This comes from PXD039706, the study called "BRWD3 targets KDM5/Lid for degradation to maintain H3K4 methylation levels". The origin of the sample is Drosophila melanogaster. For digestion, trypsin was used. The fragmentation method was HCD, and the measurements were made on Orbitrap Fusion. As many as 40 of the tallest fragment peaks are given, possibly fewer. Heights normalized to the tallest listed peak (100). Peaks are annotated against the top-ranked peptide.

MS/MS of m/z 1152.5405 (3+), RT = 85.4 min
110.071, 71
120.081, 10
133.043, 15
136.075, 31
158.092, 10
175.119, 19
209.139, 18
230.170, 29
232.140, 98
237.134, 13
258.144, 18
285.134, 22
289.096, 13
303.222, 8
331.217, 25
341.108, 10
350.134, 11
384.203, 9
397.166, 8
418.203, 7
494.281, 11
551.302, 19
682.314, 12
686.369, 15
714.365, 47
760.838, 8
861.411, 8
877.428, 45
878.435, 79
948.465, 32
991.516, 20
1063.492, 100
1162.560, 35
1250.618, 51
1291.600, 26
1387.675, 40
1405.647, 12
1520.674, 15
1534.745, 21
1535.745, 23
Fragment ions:
110.071  imm H
120.081  imm F
133.043  imm C(cam)
136.075  imm Y
158.092  y1-NH3+
175.119  y1+
209.139  internal HV-CO
230.170  intact tag
232.140  y2+
237.134  internal HV
285.134  internal FH
289.096  internal C(+57.02)Q
303.222  a1+
331.217  b1+
350.134  internal YAD
384.203  internal FHV
397.166  internal HVC(+57.02)
418.203  y4+
494.281  b2+
551.302  b3+
682.314  y6+
686.369  a4+
714.365  b4+
861.411  y8-NH3+
877.428  b5+
878.435  y8+
948.465  b6+
991.516  y9+
1063.492  b7+
1162.560  b8+
1250.618  y11+
1291.600  b9+
1387.675  y12+
1405.647  b10+
1520.674  b11+
1534.745  y13+
1535.745  y13+ isotope
Possible sequences: {"(+229.16)-TYGYYADVENDC(+57.02)QIFHVC(+57.02)LPVTYADGR": 0.90}
Modifications: a TMT 6/10/11-plex tag on the N-terminus, carbamidomethylation on C12 and carbamidomethylation on C18 | Elemental formula: C151[13C]4H224N37[15N]O48S2 | Calculated monoisotopic mass: 3454.5801 Da | Matched intensity: 97% | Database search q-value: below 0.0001 | Protein match: LP10131p (Dmel\CG12009, Q9VZR6) | Location: 86-112 | Protein's organism: Drosophila melanogaster | Order taken from the database: C12-I14, V17-C18, P20-V21, T22-Y23, A24-D25